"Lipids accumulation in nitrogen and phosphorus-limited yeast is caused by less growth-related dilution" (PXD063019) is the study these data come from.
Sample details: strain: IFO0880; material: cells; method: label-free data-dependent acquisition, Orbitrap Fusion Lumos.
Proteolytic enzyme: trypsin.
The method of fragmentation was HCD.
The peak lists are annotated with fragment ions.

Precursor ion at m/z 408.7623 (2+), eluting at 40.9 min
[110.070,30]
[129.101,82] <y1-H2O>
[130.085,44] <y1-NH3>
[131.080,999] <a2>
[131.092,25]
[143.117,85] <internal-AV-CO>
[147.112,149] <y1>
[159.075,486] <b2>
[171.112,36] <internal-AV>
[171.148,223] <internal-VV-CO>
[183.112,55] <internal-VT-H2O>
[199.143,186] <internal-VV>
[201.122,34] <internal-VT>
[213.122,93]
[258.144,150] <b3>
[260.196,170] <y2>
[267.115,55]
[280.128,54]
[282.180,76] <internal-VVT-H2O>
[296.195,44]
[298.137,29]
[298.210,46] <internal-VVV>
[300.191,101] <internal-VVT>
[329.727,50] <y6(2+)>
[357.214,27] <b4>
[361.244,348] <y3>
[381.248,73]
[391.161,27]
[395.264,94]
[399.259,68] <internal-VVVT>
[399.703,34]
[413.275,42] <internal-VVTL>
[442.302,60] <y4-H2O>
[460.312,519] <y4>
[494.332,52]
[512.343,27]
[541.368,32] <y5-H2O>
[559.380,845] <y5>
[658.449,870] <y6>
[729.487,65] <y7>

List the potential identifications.
SAVVVTLK [0.99]